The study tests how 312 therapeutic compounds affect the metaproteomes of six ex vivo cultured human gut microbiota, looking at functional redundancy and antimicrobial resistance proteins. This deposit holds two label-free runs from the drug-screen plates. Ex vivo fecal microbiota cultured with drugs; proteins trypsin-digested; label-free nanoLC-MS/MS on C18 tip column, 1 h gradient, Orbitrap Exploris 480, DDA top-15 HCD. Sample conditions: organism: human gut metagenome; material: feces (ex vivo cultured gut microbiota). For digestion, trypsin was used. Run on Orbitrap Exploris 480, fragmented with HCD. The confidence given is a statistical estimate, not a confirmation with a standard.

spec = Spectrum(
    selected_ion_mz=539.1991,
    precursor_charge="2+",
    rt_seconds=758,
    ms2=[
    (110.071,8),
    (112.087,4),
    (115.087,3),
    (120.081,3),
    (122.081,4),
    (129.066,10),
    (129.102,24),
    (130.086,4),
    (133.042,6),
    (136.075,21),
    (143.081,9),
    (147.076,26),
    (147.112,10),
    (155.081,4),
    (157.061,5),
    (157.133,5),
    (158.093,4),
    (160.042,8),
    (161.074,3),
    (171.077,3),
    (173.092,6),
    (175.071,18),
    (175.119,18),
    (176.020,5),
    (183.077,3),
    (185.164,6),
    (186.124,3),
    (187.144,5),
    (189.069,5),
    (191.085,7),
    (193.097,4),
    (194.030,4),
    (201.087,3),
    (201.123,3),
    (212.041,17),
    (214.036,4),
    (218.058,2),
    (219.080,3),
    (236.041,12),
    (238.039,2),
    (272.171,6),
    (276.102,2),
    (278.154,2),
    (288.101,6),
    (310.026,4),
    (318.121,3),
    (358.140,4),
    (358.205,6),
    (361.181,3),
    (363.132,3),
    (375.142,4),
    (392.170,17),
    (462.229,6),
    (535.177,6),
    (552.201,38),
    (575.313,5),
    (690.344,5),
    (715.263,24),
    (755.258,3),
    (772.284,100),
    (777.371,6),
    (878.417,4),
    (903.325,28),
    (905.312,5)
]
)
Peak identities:
m/z 175.119: y1 +R
m/z 392.170: y3 +GC(+57.02)
m/z 552.201: y4 +C(+57.02)
m/z 715.263: y5 +Y
m/z 772.284: y6 +G
m/z 903.325: y7 +M
m/z 175.071: b2 +SS
m/z 363.132: b4 +MG
m/z 158.093: y1-NH3
m/z 318.121: y2-NH3
m/z 375.142: y3-NH3
m/z 535.177: y4-NH3
m/z 755.258: y6-NH3
m/z 157.061: b2-H2O
m/z 288.101: b3-H2O
m/z 147.076: a2
m/z 161.074: internal MG-CO
m/z 189.069: internal MG
m/z 191.085: internal SM-CO
m/z 218.058: internal C(+57.02)G
m/z 219.080: internal SM
m/z 276.102: internal SMG
m/z 112.087: R-NH3 immonium
m/z 133.042: C(cam) immonium
m/z 136.075: Y immonium
Leading candidate: SSMGYC(+57.02)GC(+57.02)R
Chance of being right: 99%
Molecular formula: C40H64N14O15S3
Monoisotopic mass: 1076.3838 Da
Precursor mass error: -0.1 ppm
Explained intensity: 61%
Bond coverage: 6 of 8
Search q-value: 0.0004
Probably co-isolated: EATSDLTGER [z=2] - b2 201.087, y3 361.181, y4 462.229, y5 575.313, y6 690.344, y7 777.371, y8 878.417